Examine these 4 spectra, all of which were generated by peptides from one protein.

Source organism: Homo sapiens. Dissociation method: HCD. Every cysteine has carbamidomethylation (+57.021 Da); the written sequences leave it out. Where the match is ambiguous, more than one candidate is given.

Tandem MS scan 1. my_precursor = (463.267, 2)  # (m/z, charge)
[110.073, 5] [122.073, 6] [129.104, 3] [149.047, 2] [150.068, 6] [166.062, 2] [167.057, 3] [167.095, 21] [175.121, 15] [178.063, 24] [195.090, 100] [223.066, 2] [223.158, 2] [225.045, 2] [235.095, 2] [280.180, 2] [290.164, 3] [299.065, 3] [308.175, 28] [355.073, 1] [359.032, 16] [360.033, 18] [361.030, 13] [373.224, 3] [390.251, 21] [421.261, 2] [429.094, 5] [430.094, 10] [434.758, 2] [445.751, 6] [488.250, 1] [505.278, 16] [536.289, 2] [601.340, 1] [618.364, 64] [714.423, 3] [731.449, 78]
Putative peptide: GHILDSKR
P(correct): 99%
Other contenders: none close
Fragment assignments:
195.09  b2
731.45  y6
618.36  y5
308.18  b3
167.10  a2
390.25  y3
505.28  y4
175.12  y1
110.07  immonium H
714.42  y6-NH3
290.16  b3-H2O
373.22  y3-NH3
536.29  b5
421.26  b4
434.76  y7++
280.18  a3
488.25  y4-NH3
601.34  y5-NH3

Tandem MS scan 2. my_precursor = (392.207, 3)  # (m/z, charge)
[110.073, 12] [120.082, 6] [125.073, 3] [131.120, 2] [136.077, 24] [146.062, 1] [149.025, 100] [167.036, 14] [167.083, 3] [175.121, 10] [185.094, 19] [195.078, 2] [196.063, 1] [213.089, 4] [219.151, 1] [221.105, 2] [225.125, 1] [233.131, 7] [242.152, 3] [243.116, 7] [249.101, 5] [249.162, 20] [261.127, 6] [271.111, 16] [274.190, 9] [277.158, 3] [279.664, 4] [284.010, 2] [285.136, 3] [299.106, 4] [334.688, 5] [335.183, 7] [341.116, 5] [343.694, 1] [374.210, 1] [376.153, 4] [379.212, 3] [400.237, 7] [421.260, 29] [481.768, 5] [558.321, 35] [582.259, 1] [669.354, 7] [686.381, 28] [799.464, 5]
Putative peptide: DPYIQHFVR
P(correct): 99%
Other contenders: none close
Fragment assignments:
558.32  y4
421.26  y3
686.38  y5
136.08  immonium Y
249.16  internal-YI-CO
185.09  a2
110.07  immonium H
175.12  y1
274.19  y2
233.13  internal-PY-CO
400.24  y6++
669.35  y5-NH3
335.18  y5-NH3++
261.13  internal-PY
120.08  immonium F
799.46  y6
481.77  y7++
213.09  b2
279.66  y4++
376.15  b3
277.16  internal-YI
242.15  internal-IQ
285.14  internal-HF
379.21  internal-IQH
195.08  b2-H2O
343.69  y5++
374.21  internal-PYI

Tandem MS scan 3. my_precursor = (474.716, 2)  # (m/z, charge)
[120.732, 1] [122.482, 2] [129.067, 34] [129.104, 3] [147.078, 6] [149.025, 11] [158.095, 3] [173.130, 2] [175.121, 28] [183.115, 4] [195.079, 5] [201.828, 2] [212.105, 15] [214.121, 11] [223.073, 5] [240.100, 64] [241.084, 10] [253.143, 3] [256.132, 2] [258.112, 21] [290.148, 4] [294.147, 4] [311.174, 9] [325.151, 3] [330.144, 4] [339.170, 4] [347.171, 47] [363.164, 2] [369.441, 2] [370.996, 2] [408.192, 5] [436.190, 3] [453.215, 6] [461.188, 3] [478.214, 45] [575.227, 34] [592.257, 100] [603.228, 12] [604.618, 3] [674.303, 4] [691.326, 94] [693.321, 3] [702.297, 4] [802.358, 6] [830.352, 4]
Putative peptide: EQVNMGDR
P(correct): 99%
Other contenders: none close
Fragment assignments:
592.26  y5
691.33  y6
240.10  b2-H2O
347.17  y3
478.21  y4
575.23  y5-NH3
175.12  y1
258.11  b2
214.12  internal-VN
241.08  b2-NH3
453.22  b4-H2O
802.36  y7-NH3
339.17  b3-H2O
290.15  y2
674.30  y6-NH3
330.14  y3-NH3
461.19  y4-NH3
158.10  y1-NH3

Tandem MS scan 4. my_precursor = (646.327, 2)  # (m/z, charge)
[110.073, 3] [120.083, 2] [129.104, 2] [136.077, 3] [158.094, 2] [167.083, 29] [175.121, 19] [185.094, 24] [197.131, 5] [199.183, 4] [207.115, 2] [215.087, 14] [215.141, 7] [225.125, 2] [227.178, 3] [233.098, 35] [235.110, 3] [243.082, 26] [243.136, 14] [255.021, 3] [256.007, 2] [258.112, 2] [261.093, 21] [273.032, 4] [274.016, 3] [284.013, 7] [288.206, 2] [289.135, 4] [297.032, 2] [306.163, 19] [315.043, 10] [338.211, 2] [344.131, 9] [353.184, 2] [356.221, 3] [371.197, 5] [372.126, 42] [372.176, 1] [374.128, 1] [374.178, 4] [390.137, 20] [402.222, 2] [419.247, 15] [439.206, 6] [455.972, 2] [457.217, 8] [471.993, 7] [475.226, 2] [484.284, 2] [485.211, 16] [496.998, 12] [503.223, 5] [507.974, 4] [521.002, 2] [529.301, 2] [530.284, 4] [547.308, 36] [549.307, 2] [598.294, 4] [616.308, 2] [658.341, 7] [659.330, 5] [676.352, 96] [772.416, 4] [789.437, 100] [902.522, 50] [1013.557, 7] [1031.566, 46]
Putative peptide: EMELLEQLMR
P(correct): 99%
Other contenders: none close
Fragment assignments:
789.44  y6
676.35  y5
902.52  y7
1031.57  y8
372.13  b3-H2O
547.31  y4
233.10  a2
243.08  b2-H2O
261.09  b2
390.14  b3
306.16  y2
175.12  y1
485.21  b4-H2O
419.25  y3
243.14  internal-EL
658.34  y5-H2O
1013.56  y8-H2O
215.14  internal-EL-CO
659.33  y5-NH3
371.20  internal-LEQ
503.22  b4
772.42  y6-NH3
199.18  internal-LL-CO
598.29  b5-H2O
374.18  internal-MEL
530.28  y4-NH3
289.14  y2-NH3
227.18  internal-LL
356.22  internal-ELL
484.28  internal-LLEQ
353.18  internal-LEQ-H2O
529.30  y4-H2O
258.11  internal-EQ
158.09  y1-NH3
402.22  y3-NH3
338.21  internal-ELL-H2O
616.31  b5
475.23  a4
225.13  internal-EL-H2O

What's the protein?
Leucine carboxyl methyltransferase 1 (LCMT1, Q9UIC8).

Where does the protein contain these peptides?
DPYIQHFVR (48-56), GHILDSKR (157-164), EQVNMGDR (229-236), EMELLEQLMR (304-313).

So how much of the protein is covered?
In residues: 35 of 334, or 10%.